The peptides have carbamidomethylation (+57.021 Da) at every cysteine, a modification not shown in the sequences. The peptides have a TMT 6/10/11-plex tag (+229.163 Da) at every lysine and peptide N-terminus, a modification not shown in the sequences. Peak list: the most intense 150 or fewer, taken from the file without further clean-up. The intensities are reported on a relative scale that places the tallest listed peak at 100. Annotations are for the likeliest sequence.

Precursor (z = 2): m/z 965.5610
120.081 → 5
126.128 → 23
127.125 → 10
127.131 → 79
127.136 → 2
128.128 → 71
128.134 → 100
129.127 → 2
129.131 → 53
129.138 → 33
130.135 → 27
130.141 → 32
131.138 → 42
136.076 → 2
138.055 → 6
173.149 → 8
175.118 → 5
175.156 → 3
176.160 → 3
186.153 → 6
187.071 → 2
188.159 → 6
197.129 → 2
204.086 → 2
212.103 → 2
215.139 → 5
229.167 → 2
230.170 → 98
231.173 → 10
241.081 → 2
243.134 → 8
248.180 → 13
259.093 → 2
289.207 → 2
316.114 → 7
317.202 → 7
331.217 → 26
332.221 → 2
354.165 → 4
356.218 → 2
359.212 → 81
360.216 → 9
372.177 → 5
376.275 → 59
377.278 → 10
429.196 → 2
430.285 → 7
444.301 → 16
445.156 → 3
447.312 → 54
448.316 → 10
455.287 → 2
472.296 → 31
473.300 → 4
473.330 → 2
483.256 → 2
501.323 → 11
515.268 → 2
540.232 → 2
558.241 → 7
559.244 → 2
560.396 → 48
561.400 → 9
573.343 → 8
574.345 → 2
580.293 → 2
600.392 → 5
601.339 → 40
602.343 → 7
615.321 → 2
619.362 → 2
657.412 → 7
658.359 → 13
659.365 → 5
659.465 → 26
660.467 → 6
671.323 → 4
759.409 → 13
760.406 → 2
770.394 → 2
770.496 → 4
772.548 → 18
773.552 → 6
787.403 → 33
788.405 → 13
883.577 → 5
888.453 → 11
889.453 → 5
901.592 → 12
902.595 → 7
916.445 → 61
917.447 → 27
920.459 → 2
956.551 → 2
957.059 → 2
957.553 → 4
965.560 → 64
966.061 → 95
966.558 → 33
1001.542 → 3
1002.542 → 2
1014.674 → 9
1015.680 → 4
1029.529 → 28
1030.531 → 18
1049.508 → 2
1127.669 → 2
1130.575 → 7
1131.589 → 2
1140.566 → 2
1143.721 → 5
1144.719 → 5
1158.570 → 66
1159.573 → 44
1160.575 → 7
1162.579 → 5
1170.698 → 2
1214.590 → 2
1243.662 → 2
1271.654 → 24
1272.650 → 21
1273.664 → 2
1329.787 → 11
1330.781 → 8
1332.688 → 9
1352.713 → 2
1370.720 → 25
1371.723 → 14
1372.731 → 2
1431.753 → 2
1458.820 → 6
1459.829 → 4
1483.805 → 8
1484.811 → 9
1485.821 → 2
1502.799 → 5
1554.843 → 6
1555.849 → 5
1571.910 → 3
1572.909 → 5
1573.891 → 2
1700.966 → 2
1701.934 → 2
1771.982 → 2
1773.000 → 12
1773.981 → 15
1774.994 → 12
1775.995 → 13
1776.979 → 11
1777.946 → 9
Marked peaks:
| m/z | ion |
|---|---|
| 126.128 | reporter ion |
| 127.125 | reporter ion |
| 127.131 | reporter ion |
| 127.136 | reporter ion |
| 128.128 | reporter ion |
| 128.134 | reporter ion |
| 129.127 | reporter ion |
| 129.131 | reporter ion |
| 129.138 | reporter ion |
| 130.135 | reporter ion |
| 130.141 | reporter ion |
| 131.138 | reporter ion |
| 187.071 | int EG |
| 215.139 | int IE-CO |
| 230.170 | intact tag |
| 231.173 | intact tag 13C |
| 241.081 | int EE-H2O |
| 243.134 | int IE |
| 259.093 | int EE |
| 316.114 | int EGE |
| 331.217 | a1 |
| 332.221 | a1 13C |
| 354.165 | int EEI-H2O |
| 356.218 | int IEI |
| 359.212 | b1 |
| 360.216 | b1 13C |
| 372.177 | int EEI |
| 376.275 | y1 |
| 377.278 | y1 13C |
| 429.196 | int IEGE |
| 430.285 | y2-NH3 |
| 444.301 | a2 |
| 445.156 | int EGEE |
| 447.312 | y2 |
| 448.316 | y2 13C |
| 455.287 | int IEIV |
| 472.296 | b2 |
| 473.300 | b2 13C |
| 560.396 | y3 |
| 561.400 | y3 13C |
| 573.343 | a3 |
| 574.345 | a3 13C |
| 601.339 | b3 |
| 602.343 | b3 13C |
| 658.359 | b4 |
| 659.365 | b4 13C |
| 659.465 | y4 |
| 660.467 | y4 13C |
| 759.409 | a5 |
| 760.406 | a5 13C |
| 772.548 | y5 |
| 773.552 | y5 13C |
| 787.403 | b5 |
| 788.405 | b5 13C |
| 883.577 | y6-H2O |
| 888.453 | a6 |
| 889.453 | a6 13C |
| 901.592 | y6 |
| 902.595 | y6 13C |
| 916.445 | b6 |
| 917.447 | b6 13C |
| 956.551 | precursor-H2O++ |
| 957.059 | precursor-H2O++ 13C |
| 957.553 | precursor-H2O++ 13C2 |
| 965.560 | precursor++ |
| 966.061 | precursor++ 13C |
| 966.558 | precursor++ 13C2 |
| 1014.674 | y7 |
| 1015.680 | y7 13C |
| 1029.529 | b7 |
| 1030.531 | b7 13C |
| 1130.575 | a8 |
| 1140.566 | b8-H2O |
| 1143.721 | y8 |
| 1144.719 | y8 13C |
| 1158.570 | b8 |
| 1159.573 | b8 13C |
| 1160.575 | b8 13C2 |
| 1243.662 | a9 |
| 1271.654 | b9 |
| 1272.650 | b9 13C |
| 1273.664 | b9 13C2 |
| 1329.787 | y10 |
| 1330.781 | y10 13C |
| 1352.713 | b10-H2O |
| 1370.720 | b10 |
| 1371.723 | b10 13C |
| 1372.731 | b10 13C2 |
| 1458.820 | y11 |
| 1459.829 | y11 13C |
| 1483.805 | b11 |
| 1484.811 | b11 13C |
| 1485.821 | b11 13C2 |
| 1554.843 | b12 |
| 1555.849 | b12 13C |
| 1571.910 | y12 |
| 1572.909 | y12 13C |
Candidate peptides:
#1 EIEGEEIEIVLAK (very strong)
Modifications: only the fixed ones
Mass error: -0.1 ppm
Share of listed intensity explained: 88%
Cleavages seen: 12 of 12
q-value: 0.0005
Species: Homo sapiens

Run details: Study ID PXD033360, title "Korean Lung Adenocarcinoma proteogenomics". Taxonomy: Homo sapiens. Recorded for this sample: material: lung tissue; clinical group: never-smoker lung adenocarcinoma without EGFR or ALK alteration; extract: tryptic peptides, high-pH reversed-phase fraction, global proteome; fraction: 21. The digest was prepared with trypsin. The instrument in this experiment was Q Exactive; ions were fragmented by HCD.